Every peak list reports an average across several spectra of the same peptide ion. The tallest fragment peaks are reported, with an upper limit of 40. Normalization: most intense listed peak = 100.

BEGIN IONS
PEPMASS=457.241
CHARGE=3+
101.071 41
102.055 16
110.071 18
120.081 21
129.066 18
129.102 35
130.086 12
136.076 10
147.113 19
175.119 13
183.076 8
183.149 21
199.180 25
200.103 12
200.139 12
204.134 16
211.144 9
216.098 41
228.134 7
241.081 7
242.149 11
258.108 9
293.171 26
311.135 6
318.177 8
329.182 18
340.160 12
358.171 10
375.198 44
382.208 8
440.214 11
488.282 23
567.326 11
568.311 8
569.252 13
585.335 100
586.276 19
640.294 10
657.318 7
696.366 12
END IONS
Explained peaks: 101.071 Imm-Q, 102.055 Imm-E, 129.102 y1-H2O, 130.086 y1-NH3, 147.113 y1, 183.149 internal PL-CO, 200.103 internal AQ, 200.139 internal NL-CO, 204.134 y2, 211.144 internal PL, 216.098 b2, 228.134 internal NL, 242.149 internal LQ, 258.108 internal QE, 293.171 y6++, 318.177 y3, 329.182 b3, 358.171 y4-NH3, 375.198 y4, 382.208 internal PLGN, 440.214 b4-NH3, 488.282 y5, 568.311 y6-NH3, 569.252 b5-NH3, 585.335 y6, 640.294 b6-NH3, 657.318 b6, 696.366 y7-NH3
Leading candidate: TNLQEAQPLGNGK
Confidence: 99%
Chemical formula: C57H96N18O21 | Calculated mass: 1368.6997 Da | Share of listed intensity explained: 77% | Cleavages seen: 9 of 12 | Organism: Escherichia coli

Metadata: Origin (species): Escherichia coli. Fragmented by HCD.